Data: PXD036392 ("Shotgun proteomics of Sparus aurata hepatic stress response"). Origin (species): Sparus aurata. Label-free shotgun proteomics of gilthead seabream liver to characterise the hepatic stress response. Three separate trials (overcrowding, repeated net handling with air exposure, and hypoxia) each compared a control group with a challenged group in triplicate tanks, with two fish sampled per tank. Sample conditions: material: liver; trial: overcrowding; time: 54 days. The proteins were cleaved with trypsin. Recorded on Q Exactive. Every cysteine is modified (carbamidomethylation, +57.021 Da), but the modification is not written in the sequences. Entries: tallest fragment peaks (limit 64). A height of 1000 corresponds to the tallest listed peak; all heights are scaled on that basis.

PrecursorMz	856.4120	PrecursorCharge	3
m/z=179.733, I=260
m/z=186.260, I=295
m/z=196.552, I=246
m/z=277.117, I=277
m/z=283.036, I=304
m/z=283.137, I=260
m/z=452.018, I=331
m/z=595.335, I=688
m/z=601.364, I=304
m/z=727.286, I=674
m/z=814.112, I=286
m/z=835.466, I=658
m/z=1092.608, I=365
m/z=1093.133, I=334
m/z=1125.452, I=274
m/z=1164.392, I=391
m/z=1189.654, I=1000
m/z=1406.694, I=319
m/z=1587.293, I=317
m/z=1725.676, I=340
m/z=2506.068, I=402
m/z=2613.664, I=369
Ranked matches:
1. DAEPQQEEDPAPAPGSLSFALLER [weak]
Observed mass: 2566.214 Da
Annotated peaks:
y5	601.36
y7	835.47
y10	1092.61
y11	1189.65
y11²⁺	595.34
internal PQQEED	727.29